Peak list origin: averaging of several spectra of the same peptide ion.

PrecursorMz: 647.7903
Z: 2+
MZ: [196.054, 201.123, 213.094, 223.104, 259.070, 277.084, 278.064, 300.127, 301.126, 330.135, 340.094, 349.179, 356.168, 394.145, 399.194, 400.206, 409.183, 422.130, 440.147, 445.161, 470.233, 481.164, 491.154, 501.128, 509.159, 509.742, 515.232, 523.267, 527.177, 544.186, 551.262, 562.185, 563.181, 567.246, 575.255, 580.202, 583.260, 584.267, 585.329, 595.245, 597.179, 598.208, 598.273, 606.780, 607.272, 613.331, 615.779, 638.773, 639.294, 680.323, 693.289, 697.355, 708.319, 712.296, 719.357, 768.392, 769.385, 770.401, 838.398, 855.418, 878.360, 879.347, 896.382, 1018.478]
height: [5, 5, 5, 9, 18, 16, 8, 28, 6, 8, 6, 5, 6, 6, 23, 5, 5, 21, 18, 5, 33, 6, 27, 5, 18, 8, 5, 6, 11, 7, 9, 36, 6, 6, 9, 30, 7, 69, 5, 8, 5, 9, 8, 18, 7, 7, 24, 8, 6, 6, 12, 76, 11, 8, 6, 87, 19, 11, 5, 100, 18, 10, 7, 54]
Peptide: EM[Oxidation]YSALNAVSGH
Match confidence: 0.99
Molecular formula: C54H83N15O20S
Explained intensity: 75%
Ions assigned: 213.094 y2; 300.127 y3; 399.194 y4; 470.233 y5; 584.267 y6; 697.355 y7; 349.179 y7++; 768.392 y8; 855.418 y9; 1018.478 y10; 509.742 y10++; 583.260 y11++; 277.084 b2; 440.147 b3; 527.177 b4; 598.208 b5; 896.382 b8; 567.246 y6-NH3; 680.323 y7-NH3; 838.398 y9-NH3; 551.262 y11-CH4SO++; 259.070 b2-H2O; 422.130 b3-H2O; 509.159 b4-H2O; 580.202 b5-H2O; 693.289 b6-H2O; 878.360 b8-H2O; 879.347 b8-NH3; 615.779 precursor-CH4SO++; 638.773 precursor-H2O++; 301.126 y3 M+1; 769.385 y8 M+1; 770.401 y8 M+2

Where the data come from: The sample originates from Zea mays. Peptides were fragmented with CID.